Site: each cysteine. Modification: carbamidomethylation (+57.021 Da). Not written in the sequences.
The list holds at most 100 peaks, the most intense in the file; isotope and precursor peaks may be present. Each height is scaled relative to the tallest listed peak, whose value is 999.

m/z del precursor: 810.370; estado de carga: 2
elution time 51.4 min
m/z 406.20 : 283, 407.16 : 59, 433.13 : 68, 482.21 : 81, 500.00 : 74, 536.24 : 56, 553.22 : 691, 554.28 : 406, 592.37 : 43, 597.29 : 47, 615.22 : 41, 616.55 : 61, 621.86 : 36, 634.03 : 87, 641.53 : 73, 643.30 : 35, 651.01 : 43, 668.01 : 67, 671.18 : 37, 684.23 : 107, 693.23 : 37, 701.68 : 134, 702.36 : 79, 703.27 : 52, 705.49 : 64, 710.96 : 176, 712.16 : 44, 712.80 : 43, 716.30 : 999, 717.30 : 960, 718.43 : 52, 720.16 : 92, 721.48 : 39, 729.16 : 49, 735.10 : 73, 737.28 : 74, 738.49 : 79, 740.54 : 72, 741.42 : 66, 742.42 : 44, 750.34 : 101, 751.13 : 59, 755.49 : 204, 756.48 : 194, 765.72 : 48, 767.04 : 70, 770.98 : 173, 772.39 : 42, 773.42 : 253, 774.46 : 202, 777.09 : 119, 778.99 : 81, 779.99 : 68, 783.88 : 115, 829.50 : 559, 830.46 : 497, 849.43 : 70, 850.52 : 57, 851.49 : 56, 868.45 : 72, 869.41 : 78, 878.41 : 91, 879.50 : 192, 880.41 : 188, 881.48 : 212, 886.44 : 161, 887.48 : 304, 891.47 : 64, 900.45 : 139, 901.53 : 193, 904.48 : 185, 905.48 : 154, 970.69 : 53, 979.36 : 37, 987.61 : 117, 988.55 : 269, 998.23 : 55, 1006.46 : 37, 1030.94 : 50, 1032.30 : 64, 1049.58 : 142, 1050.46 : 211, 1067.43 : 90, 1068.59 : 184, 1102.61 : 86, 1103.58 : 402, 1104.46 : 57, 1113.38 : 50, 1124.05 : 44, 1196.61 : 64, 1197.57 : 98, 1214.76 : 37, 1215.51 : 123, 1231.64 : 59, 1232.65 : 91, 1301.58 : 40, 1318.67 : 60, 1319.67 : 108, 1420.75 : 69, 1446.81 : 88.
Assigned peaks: y3 (406.20); y4 (553.22); y5 (716.30); y6 (829.50); y7 (900.45); y8 (987.61); y9 (1102.61); y10 (1231.64); y11 (1318.67); b9 (904.48); b10 (1067.43); y4-NH3 (536.24); y11-NH3 (1301.58); b6-H2O (615.22); b7-H2O (702.36); b8-H2O (773.42); b9-H2O (886.44); b9-NH3 (887.48); b10-H2O (1049.58); b10-NH3 (1050.46); b11-H2O (1196.61); b11-NH3 (1197.57); y3 isotope (407.16)
Match: SLTSEN(+0.98)SAIYFCAR [0.85]
Monoisotopic mass: 1618.7297 Da; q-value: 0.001; Protein match: Igh protein (Igh, Q569W9); Residues: 104-117; Precursor neutral mass: 1618.725 Da; Order not fixed by the main ion series: S1-T3, C12-R14

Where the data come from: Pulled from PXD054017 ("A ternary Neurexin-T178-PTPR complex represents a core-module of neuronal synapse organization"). Species listed for the study: Mus musculus and Rattus norvegicus. The digest was prepared with trypsin. The fragmentation method was CID. Fragment tolerance: 0.5 m/z.